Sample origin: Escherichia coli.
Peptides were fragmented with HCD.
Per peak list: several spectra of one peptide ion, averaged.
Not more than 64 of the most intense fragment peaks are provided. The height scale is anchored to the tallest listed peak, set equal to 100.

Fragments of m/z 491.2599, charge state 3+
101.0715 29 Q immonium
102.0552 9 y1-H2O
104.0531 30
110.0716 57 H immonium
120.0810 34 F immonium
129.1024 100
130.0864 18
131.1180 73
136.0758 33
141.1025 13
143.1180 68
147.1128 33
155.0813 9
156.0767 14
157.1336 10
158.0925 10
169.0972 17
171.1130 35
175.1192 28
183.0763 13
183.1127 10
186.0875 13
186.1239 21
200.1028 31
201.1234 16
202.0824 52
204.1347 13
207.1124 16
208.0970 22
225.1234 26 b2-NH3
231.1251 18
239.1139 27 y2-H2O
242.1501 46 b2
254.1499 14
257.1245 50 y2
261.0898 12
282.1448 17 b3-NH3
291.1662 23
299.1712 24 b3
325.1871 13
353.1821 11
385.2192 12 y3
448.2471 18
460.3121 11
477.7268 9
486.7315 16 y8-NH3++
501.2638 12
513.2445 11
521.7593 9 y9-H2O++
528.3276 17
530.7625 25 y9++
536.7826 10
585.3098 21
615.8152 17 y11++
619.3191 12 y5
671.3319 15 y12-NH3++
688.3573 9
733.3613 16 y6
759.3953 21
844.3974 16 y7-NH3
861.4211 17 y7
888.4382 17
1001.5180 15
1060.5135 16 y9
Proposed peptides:
  LQGIAQQNSFKHT (0.99)
Modified residues: none; Theoretical neutral mass: 1470.7579 Da; Matched intensity: 34%; Bonds covered: 8 of 12